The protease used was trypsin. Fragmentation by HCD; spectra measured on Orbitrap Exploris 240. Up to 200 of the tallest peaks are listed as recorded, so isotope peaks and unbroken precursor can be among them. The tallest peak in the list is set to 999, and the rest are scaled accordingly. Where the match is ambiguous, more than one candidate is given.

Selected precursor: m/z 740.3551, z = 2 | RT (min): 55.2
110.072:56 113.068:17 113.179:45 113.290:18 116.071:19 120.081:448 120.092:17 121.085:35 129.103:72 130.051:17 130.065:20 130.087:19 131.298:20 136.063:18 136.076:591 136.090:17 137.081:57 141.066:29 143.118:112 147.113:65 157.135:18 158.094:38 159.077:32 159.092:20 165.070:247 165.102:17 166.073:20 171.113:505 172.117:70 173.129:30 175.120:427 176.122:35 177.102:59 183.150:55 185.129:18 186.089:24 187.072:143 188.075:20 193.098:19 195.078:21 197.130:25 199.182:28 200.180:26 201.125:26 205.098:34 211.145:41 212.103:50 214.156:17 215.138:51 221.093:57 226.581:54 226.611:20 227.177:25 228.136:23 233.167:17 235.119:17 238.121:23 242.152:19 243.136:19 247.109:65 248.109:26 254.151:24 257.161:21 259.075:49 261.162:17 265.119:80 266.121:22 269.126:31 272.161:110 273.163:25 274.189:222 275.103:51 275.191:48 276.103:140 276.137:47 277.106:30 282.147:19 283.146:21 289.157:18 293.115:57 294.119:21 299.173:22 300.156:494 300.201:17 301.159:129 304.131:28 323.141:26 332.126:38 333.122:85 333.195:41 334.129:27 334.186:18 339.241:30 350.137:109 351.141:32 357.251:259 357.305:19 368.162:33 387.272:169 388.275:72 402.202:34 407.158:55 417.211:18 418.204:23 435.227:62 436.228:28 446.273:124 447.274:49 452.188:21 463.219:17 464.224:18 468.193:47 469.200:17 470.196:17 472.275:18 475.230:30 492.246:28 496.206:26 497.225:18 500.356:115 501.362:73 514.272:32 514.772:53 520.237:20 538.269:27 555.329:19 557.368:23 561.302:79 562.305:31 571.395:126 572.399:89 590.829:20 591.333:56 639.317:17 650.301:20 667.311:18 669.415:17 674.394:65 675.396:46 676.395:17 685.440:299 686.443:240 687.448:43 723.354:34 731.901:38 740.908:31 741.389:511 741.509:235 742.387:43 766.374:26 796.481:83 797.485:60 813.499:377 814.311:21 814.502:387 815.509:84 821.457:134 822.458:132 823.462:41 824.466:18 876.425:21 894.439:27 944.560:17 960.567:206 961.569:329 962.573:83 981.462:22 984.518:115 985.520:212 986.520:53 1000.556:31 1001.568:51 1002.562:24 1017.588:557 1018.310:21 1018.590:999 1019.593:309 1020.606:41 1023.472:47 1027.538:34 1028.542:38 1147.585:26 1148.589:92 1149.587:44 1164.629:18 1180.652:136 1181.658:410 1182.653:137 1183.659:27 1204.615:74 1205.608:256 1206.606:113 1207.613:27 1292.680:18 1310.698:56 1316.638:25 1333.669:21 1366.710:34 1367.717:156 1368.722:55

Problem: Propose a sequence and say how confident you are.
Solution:
1. M[Oxidation]QGYYFLDISAR (prob. 99%)

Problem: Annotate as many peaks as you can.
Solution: Imm-Y = 136.08, Imm-F = 120.08, y1+ = 175.12, b2+ = 276.10, y7+ = 821.46, y7+ 13C = 822.46, y4+ = 446.27, y8+ = 984.52, int. ISA = 272.16, b3+ = 333.12, y5+ = 561.30, y10+ = 1204.62, y6+ = 674.39, Imm-Y 13C = 137.08, b2-CH4SO+ = 212.10, y4+ 13C = 447.27, b2-NH3+ = 259.08, y6+ 13C = 675.40, y7+ 13C2 = 823.46, y1-NH3+ = 158.09, Imm-F 13C = 121.09, y1+ 13C = 176.12, y5+ 13C = 562.31, b3-CH4SO+ = 269.13, b2+ 13C = 277.11, y9+ = 1147.59, int. ISA 13C = 273.16, int. ISA-H2O = 254.15, y7+ 13C3 = 824.47, y6+ 13C2 = 676.40
Probably mixed in: LGEYGFQNALIVR, 2+, precursor 740.41. Ions: b2+ = 171.11, y2+ = 274.19, b3+ = 300.16, y3+ = 387.27, b4+ = 463.22, y4+ = 500.36, y5+ = 571.40, b6+ = 667.31, y6+ = 685.44, y7+ = 813.50, y8+ = 960.57, y9+ = 1017.59, y10+ = 1180.65, y12+ = 1366.71